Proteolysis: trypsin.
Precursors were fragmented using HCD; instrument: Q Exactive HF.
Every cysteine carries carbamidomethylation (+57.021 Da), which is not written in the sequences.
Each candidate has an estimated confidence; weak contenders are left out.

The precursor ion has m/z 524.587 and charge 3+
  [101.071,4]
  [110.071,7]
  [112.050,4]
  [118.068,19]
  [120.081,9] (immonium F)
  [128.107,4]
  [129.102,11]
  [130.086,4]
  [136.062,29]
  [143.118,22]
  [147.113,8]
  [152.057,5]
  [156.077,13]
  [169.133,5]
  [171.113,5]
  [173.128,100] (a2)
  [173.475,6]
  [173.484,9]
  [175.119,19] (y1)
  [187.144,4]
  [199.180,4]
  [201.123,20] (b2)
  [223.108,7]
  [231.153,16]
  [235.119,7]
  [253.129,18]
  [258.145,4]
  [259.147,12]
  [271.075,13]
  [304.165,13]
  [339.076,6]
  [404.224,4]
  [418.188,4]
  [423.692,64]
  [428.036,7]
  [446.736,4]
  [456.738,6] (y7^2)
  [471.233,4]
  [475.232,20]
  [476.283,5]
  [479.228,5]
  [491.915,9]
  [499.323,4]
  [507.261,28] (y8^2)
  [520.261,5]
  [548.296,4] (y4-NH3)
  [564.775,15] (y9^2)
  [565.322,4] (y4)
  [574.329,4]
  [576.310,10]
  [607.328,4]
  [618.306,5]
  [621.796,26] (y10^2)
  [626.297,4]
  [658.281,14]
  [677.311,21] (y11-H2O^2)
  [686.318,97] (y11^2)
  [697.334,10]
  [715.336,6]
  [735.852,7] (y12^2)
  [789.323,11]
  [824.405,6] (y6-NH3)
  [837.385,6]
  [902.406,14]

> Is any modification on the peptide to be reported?
No, there is none to report.

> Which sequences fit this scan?
TVENDTAFEYARR 0.99

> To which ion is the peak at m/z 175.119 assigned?
At m/z 175.119 the ion is y1, which denotes the last residue (R), charge 1+.